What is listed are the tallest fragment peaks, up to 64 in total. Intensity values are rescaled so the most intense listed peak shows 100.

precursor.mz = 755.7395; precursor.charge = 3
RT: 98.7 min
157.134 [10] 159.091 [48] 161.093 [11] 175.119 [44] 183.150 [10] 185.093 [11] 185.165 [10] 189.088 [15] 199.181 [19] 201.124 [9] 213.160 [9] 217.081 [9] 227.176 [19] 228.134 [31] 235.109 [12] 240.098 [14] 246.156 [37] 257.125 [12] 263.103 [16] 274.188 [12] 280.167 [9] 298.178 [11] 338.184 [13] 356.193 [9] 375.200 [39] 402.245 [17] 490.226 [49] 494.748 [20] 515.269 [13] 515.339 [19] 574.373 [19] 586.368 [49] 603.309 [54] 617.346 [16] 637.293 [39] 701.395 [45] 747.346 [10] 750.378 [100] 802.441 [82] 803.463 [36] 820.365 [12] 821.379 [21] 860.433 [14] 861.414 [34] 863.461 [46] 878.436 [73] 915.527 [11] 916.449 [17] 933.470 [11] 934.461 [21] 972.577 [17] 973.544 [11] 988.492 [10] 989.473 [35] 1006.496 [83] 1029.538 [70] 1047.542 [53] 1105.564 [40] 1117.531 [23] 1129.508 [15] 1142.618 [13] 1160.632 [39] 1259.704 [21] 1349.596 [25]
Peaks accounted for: 750.378 y6; 1006.496 y8; 878.436 y7; 1029.538 b10-H2O; 603.309 y5; 1047.542 b10; 490.226 y4; 863.461 b8; 175.119 y1; 1105.564 y9; 1160.632 b11; 637.293 int. PHLSSD; 375.200 y3; 246.156 y2; 989.473 y8-NH3; 861.414 y7-NH3; 228.134 int. VQ; 1259.704 b12; 494.748 y8-H2O++; 574.373 b5; 227.176 b2; 199.181 a2; 860.433 y7-H2O; 338.184 int. HLS; 1142.618 b11-H2O; 515.269 b10-H2O++; 257.125 int. QQ; 185.093 int. PS; 298.178 int. PSI; 185.165 int. IV-CO; 988.492 y8-H2O; 213.160 int. IV; 201.124 int. LS; 280.167 int. PSI-H2O; 356.193 int. VQQ
Peptide call: ILPHLSSDPSIVQQFLDEAR
Assignment confidence: 0.90
PTMs: none | Elemental formula: C101H161N27O32 | Calculated mass: 2264.1801 Da | Share of listed intensity explained: 64% | Protein: Serine/threonine protein kinase (MXAN_6669, Q1CXT7) | Measured neutral mass: 2264.197 Da | Order not fixed by the main ion series: P3-L5, S6-D8, P9-S10
Apparently also in the isolation window: STWNFHLGGEYGITDALQVR/3 at m/z 755.38, with 189.088 b2; 274.188 y2; 402.245 y3; 586.368 y5; 701.395 y6; 802.441 y7; 915.527 y8; 1129.508 b10; 1349.596 b12

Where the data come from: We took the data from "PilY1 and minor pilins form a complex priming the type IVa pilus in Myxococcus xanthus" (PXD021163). The sample was sourced from Myxococcus xanthus DK 1622. Conditions of this sample: strain: DK1622 derivative. The enzyme used for digestion was trypsin. Measured on Q Exactive.